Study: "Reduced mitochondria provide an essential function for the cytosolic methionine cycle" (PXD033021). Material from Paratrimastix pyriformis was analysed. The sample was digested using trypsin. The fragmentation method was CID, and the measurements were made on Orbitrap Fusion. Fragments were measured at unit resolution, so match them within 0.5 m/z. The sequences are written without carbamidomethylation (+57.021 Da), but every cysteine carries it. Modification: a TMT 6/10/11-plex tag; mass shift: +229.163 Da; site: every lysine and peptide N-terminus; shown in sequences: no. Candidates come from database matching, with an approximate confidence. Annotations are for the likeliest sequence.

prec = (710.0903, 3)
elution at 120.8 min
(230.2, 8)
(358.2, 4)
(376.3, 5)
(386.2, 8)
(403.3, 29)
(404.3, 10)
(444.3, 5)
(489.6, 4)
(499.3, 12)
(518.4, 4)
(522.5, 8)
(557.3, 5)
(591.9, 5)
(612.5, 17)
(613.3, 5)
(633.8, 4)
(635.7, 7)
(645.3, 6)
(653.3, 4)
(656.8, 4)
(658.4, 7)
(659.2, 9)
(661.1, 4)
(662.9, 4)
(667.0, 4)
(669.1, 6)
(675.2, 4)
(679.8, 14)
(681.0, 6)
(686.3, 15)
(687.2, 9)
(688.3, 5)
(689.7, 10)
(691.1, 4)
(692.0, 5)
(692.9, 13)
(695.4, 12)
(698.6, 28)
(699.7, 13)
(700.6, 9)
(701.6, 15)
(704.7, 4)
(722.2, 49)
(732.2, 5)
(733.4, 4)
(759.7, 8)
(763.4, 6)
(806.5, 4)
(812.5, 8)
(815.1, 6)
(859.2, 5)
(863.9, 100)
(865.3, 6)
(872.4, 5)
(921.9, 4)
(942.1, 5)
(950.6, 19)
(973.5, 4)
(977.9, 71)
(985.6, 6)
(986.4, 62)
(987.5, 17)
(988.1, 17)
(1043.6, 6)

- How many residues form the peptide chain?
  The peptide is 15 residues long.

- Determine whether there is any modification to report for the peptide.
  Negative.

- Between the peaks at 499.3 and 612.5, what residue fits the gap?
  Observed 113.2, residue mass 113.1, matched to leucine or isoleucine (L/I).

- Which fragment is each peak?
  403.3 [y3], 518.4 [y4], 686.3 [y6], 1043.6 [y7], 522.5 [y7(2+)], 659.2 [y9(2+)], 499.3 [b3], 612.5 [b4], 812.5 [b6], 722.2 [b9(2+)], 863.9 [b12(2+)], 977.9 [b14(2+)], 358.2 [a2], 386.2 [b2 or y3-17], 404.3 [y3+i], 613.3 [b4+i]

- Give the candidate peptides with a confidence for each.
  1. GVLLSICIKPADIDR: 0.99

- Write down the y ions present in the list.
  y3, y4, y6, y7 and y9.